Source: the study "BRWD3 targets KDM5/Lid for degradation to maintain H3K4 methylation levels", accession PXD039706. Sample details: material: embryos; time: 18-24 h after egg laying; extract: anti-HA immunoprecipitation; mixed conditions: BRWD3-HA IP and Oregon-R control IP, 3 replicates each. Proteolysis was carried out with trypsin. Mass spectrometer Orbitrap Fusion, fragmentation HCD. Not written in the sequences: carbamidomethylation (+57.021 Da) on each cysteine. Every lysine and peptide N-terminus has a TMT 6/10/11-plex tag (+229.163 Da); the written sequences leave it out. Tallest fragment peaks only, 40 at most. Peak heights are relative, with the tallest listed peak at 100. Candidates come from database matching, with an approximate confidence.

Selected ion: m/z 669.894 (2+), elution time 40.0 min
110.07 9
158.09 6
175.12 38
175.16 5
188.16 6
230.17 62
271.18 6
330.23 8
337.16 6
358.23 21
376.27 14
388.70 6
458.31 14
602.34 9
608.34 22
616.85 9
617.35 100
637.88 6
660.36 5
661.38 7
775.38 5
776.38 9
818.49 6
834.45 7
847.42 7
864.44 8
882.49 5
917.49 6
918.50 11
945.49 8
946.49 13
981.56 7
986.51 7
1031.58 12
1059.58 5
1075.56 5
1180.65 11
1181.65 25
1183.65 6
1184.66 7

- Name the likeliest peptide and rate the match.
  1. QVTQYNK - 99%

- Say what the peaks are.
  whole tag 230.17
a1 330.23
b1 358.23
y1 376.27
precursor-NH3^2+ 661.38
y5 882.49
b6-H2O 945.49
b6-NH3 946.49
y6 981.56